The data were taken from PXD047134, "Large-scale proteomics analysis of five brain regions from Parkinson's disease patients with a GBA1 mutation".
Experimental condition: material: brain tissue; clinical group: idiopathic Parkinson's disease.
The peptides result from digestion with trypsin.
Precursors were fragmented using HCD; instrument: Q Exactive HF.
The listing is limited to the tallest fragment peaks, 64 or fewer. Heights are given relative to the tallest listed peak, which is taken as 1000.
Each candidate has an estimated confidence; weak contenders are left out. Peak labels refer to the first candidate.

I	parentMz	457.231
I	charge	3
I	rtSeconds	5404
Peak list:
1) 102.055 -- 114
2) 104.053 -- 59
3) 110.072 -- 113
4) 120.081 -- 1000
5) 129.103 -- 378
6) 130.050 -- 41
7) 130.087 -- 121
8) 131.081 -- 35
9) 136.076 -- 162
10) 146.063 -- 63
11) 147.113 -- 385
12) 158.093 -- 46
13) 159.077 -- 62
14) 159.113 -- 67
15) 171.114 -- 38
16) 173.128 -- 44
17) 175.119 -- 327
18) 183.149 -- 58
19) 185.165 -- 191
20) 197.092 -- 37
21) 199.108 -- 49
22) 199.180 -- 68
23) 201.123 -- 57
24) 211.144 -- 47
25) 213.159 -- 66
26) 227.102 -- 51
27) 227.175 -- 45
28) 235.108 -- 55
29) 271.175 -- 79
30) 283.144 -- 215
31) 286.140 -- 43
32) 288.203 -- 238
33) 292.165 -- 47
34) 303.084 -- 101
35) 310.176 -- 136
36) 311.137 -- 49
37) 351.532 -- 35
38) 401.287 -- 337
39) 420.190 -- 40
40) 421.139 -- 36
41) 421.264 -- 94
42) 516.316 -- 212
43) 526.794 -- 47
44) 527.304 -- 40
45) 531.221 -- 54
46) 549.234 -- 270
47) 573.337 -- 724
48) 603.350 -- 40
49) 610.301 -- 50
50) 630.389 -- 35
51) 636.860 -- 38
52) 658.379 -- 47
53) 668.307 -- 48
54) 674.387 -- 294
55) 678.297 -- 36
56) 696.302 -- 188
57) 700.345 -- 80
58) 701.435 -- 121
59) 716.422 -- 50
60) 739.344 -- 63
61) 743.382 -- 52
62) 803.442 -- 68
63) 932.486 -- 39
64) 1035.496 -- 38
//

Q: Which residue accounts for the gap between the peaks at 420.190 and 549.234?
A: The difference is 129.044, which corresponds to glutamate (E), residue mass 129.043.

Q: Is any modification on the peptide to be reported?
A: No, there is none to report.

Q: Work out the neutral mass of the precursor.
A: The expression (m/z − 1.00728) × 3 evaluates to 1368.671 Da.

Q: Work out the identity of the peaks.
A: 120.081 [imm. F], 573.337 [y(5)], 401.287 [y(3)], 175.119 [y(1)], 674.387 [y(6)], 549.234 [b(5)], 288.203 [y(2)], 516.316 [y(4)], 696.302 [b(6)], 102.055 [imm. E], 271.175 [y(2)-NH3], 803.442 [y(7)-H2O], 199.180 [internal-IL-CO], 159.077 [internal-TG], 531.221 [b(5)-H2O], 668.307 [a(6)], 158.093 [y(1)-NH3], 227.175 [internal-IL], 286.140 [internal-GDI], 420.190 [b(4)], 932.486 [y(8)-H2O], 1035.496 [y(9)-H2O], 678.297 [b(6)-H2O], 421.139 [internal-TSCE], 131.081 [internal-TG-CO]

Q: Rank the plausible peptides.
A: KTSCEFTGDILR - confident

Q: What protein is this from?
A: V-type proton ATPase subunit B, brain isoform (ATP6V1B2, P21281), residues 109 to 120.

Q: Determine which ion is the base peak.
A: m/z 120.081 is due to imm. F, that is, the immonium ion of phenylalanine.

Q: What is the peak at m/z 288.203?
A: That's y(2) at m/z 288.203, in other words the last 2 residues (LR), charge 1+.